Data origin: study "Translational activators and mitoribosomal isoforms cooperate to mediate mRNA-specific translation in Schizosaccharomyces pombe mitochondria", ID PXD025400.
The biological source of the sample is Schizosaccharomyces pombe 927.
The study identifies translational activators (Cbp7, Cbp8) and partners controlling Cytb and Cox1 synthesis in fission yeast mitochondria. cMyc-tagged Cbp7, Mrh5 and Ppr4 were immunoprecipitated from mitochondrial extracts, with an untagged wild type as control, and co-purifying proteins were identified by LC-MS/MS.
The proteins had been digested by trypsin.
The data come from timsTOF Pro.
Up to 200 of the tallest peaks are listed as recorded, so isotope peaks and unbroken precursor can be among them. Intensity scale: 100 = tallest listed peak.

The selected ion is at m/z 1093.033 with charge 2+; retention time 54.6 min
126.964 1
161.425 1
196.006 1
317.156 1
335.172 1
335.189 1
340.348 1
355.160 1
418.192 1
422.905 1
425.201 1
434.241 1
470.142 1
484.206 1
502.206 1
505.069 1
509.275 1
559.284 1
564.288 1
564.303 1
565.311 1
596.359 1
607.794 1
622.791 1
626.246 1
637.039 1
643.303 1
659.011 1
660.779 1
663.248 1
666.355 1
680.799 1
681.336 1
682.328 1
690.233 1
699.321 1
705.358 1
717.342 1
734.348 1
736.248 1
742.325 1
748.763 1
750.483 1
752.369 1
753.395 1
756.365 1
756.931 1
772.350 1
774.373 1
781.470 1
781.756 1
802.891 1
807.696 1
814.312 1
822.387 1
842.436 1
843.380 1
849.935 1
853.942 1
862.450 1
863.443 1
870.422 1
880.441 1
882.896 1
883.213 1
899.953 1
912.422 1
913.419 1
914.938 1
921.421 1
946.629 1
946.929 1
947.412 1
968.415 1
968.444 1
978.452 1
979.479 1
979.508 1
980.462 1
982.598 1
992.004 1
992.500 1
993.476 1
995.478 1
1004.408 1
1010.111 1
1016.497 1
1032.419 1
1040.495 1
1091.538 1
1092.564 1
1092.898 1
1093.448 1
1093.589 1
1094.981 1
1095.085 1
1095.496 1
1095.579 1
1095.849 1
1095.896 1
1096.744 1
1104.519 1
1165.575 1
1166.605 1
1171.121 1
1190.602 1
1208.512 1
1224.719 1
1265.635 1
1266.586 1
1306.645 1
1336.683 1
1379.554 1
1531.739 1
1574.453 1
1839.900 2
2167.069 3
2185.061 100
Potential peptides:
1) SDLADKSGFVAVDQSTTQSTK - fairly high
Chemical formula: C91H149N25O37
Calculated monoisotopic mass: 2184.0546 Da
Bonds covered: 12 of 20
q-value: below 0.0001
Protein match: Sulfide:quinone oxidoreductase, mitochondrial (hmt2, O94284)
Position in protein: 311-331
Order not shown by the fragments: S1-D2, L3-A4, K6-S7, A11-V12, S15-T16, T17-Q18, S19-K21
Peak labels: 2185.061 precursor | 995.478 y9 | 992.004 y19^2 | 717.342 b7 | 899.953 y17^2 | 699.321 b7-H2O | 880.441 y8 | 1165.575 y11 | 564.288 y5 | 842.436 y16^2 | 335.189 y3 | 992.500 y19^2 iso1 | 484.206 b5-H2O | 756.365 b8-H2O | 802.891 b16-NH3^2 | 752.369 y7 | 1190.602 b12 | 978.452 y9-NH3 | 774.373 b8 | 921.421 b9